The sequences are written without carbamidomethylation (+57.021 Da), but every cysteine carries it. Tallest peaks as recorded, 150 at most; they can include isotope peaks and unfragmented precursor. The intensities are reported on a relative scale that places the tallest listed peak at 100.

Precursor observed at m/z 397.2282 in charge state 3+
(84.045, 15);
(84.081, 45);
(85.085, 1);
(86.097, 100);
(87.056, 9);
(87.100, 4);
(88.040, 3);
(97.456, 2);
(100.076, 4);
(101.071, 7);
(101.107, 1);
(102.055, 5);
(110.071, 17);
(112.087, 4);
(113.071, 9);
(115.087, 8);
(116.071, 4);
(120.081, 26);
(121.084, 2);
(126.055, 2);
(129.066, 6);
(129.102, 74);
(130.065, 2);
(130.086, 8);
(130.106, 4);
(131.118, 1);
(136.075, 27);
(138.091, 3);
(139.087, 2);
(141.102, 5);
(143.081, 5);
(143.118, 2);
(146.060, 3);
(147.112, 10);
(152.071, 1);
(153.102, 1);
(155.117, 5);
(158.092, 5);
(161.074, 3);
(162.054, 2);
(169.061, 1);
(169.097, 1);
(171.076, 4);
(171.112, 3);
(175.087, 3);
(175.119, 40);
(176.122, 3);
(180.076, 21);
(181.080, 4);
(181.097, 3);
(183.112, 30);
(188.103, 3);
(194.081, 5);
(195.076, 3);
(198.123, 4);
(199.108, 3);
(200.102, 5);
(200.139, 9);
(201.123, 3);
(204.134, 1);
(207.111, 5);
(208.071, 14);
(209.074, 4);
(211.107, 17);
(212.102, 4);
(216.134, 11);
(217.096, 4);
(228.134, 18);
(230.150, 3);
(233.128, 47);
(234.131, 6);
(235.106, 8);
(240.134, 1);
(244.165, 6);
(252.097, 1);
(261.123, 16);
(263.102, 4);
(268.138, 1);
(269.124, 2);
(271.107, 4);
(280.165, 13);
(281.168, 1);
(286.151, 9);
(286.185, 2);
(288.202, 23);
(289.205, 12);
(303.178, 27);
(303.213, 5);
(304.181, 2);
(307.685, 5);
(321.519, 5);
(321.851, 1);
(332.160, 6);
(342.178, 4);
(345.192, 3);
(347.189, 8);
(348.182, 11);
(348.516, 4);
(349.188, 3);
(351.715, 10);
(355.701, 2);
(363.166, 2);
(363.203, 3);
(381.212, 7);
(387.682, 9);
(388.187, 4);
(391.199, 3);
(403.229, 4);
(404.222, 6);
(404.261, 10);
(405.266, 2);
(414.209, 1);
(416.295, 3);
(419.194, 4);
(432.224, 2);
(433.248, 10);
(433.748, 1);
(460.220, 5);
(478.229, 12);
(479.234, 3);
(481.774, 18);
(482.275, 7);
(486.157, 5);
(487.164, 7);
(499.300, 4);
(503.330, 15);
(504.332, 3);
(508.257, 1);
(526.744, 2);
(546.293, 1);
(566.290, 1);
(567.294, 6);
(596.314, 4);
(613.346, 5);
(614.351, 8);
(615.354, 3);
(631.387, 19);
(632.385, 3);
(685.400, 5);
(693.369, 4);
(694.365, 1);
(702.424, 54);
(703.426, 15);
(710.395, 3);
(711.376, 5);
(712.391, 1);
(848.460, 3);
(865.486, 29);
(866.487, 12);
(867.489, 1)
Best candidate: LNPYAQVTKR (prob. 99%)
PTMs: none | Monoisotopic mass: 1188.6615 Da | Precursor mass error: +1.1 ppm | Share of listed intensity explained: 44% | Bonds covered: 8 of 9 | Protein: AAEL009994-PA (AaeL_AAEL009994, Q16U76) | Protein's organism: Aedes aegypti | Precursor neutral mass: 1188.663 Da | Order not shown by the fragments: L1-N2
Ion assignments: 86.097 = immonium L/I, 702.424 = y6, 84.081 = immonium K-NH3, 175.119 = y1, 865.486 = y7, 136.075 = immonium Y, 631.387 = y5, 481.774 = y8^2+, 228.134 = b2, 211.107 = b2-NH3, 703.426 = y6 iso1, 84.045 = immonium Q-NH3, 503.330 = y4, 866.487 = y7 iso1, 404.261 = y3, 433.248 = y7^2+, 351.715 = y6^2+, 87.056 = immonium N, 200.139 = a2, 482.275 = y8^2+ iso1, 101.071 = immonium Q, 332.160 = internal-PYA, 321.519 = y8^3+, 460.220 = internal-PYAQ, 158.092 = y1-NH3, 685.400 = y6-NH3, 303.213 = y2, 307.685 = y5-NH3^2+, 87.100 = immonium L/I iso1, 112.087 = immonium R-NH3, 848.460 = y7-NH3, 504.332 = y4 iso1, 632.385 = y5 iso1, 176.122 = y1 iso1, 286.185 = y2-NH3, 405.266 = y3 iso1, 363.166 = internal-YAQ, 85.085 = immonium K-NH3 iso1, 101.107 = immonium K, 321.851 = y8^3+ iso1, 867.489 = y7 iso2, 433.748 = y7^2+ iso1

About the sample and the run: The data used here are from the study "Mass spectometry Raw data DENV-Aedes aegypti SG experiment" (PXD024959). Organisms in this study: Aedes aegypti and Dengue virus. Protease for the digest: trypsin.